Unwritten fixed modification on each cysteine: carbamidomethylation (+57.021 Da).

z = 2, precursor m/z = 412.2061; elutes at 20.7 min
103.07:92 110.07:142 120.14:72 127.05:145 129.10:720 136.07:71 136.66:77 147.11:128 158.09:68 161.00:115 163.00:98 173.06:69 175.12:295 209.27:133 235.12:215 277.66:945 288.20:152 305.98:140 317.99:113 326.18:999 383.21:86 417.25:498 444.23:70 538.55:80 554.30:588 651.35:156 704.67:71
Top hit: GDPHELR, probability 99%
Modifications: none
Formula: C34H54N12O12
Calculated mass: 822.3984 Da
Precursor error: -0.9 ppm
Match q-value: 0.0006
Species: Homo sapiens
Measured neutral mass: 822.398 Da
Explained peaks: imm(H) (110.07), y(1)-NH3 (158.09), b(2) (173.06), y(1) (175.12), int. PH (235.12), y(4)++ (277.66), y(2) (288.20), y(5)++ (326.18), y(3) (417.25), y(4) (554.30), y(5) (651.35)

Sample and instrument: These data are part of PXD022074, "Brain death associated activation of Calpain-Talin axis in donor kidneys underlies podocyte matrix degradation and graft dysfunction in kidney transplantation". Sample: Homo sapiens. Sample details: run type: fraction series; material: kidney cortex biopsy, pooled; fraction: gel slice 11. Proteins were subjected to digestion with trypsin. The data come from Q Exactive HF.